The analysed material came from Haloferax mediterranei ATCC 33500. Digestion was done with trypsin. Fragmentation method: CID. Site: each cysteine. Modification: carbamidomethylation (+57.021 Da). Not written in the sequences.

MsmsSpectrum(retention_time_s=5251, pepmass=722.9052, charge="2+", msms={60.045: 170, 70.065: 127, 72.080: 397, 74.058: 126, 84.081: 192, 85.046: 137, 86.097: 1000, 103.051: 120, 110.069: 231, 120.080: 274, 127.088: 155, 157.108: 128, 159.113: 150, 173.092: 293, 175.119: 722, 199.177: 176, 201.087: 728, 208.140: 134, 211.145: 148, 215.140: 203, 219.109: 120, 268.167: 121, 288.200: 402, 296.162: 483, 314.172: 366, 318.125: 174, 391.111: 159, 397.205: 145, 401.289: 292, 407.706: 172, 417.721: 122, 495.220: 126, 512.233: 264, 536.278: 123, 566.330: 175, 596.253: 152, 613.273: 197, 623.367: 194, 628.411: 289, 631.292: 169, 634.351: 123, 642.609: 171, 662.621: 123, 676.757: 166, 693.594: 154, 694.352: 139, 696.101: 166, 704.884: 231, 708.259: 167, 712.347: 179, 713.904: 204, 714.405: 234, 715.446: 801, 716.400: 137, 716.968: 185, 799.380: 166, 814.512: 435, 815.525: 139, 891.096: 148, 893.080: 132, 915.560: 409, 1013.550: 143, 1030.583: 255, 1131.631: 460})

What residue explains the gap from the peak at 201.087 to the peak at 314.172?
Difference 113.085, in line with leucine or isoleucine (L/I) (residue mass 113.084).

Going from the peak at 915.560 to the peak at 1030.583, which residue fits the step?
The interval measures 115.023 and matches aspartate (D), residue mass 115.027.

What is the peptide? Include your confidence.
* EALTDTVSNLILR: 99%

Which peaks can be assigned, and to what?
60.045 = immonium S; 72.080 = immonium V; 86.097 = immonium L/I; 157.108 = y1-H2O; 173.092 = a2; 175.119 = y1; 201.087 = b2; 215.140 = LT internal; 288.200 = y2; 296.162 = b3-H2O; 314.172 = b3; 397.205 = b4-H2O; 401.289 = y3; 512.233 = b5-H2O; 566.330 = y10²⁺; 613.273 = b6-H2O; 628.411 = y5; 631.292 = b6; 712.347 = b7-H2O; 713.904 = precursor-H2O²⁺; 714.405 = precursor-H2O²⁺ isotope; 715.446 = y6; 799.380 = b8-H2O; 814.512 = y7; 915.560 = y8; 1013.550 = y9-NH3; 1030.583 = y9; 1131.631 = y10

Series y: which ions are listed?
y1, y2, y3, y5, y6, y7, y8, y9 and y10.

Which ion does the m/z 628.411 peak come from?
The peak at m/z 628.411 is the ion y5, which here means the last 5 residues (NLILR), charge 1+.